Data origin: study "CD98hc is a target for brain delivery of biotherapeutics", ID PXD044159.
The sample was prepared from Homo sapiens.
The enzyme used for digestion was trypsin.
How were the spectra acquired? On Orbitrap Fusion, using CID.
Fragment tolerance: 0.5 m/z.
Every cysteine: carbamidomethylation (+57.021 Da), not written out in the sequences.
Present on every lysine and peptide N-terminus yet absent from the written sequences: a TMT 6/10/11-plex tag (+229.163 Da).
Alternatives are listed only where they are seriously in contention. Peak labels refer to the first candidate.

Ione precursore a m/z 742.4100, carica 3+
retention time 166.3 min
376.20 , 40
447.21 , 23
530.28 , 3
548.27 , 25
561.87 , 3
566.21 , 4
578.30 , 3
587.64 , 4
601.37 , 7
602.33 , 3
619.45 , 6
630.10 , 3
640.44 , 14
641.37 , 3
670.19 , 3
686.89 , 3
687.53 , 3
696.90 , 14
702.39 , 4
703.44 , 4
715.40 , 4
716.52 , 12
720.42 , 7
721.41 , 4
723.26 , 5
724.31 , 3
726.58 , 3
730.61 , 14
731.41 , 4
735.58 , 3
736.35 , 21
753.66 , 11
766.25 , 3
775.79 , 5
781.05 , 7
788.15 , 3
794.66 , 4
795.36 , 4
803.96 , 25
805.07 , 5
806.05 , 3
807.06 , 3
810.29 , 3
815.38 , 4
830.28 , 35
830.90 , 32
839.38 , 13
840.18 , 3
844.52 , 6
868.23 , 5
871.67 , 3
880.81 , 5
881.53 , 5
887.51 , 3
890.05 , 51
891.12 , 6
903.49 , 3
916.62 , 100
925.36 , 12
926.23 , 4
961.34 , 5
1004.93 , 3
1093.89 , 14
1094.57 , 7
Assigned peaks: 376.20 y1 +K, 447.21 y2 +A, 548.27 y3 +T, 619.45 y4 +A, 720.42 y5 +T, 640.44 b9^2+, 696.90 b10^2+ +L, 753.66 b11^2+ +L, 803.96 b12^2+ +T, 839.38 b13^2+ +A, 890.05 b14^2+ +T, 925.36 b15^2+ +A, 530.28 y3-H2O, 601.37 y4-H2O, 830.28 b13-H2O^2+, 916.62 b15-H2O^2+, 736.35 prec-H2O^3+, 721.41 y5 iso1
Sequence: DAM(+15.99)ELPDYVLLTATAK
Assignment confidence: fairly high
Formula: C94[13C]8H167N19[15N]2O31S; Error: +0.7 ppm; Bonds covered: 7 of 15; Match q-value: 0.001; Organism: Homo sapiens; Neutral mass: 2224.208 Da; Residues the ladder does not order: D1-V9